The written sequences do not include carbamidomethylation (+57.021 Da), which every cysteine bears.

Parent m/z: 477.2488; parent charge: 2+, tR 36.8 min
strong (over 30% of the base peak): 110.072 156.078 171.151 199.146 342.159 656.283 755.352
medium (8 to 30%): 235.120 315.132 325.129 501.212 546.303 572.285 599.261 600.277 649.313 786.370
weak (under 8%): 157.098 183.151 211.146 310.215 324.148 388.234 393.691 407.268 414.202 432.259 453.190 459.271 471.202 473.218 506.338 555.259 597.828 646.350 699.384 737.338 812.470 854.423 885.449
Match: VVVGGAEWH 0.99
PTMs: none
Chemical formula: C44H64N12O12
Monoisotopic mass: 952.4767 Da
Intensity explained: 72%
Cleavages seen: 7 of 8
Order not shown by the fragments: G5-A6
Peak identities: y(1) 156.078, y(2) 342.159, y(3) 471.202, y(5) 599.261, y(6) 656.283, y(7) 755.352, y(8) 854.423, b(2) 199.146, y(2)-H2O 324.148, y(3)-H2O 453.190, y(7)-H2O 737.338, a(2) 171.151, internal-VG 157.098, internal-GGAE 315.132, imm. H 110.072

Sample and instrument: The sample comes from Homo sapiens. Precursors were fragmented using HCD.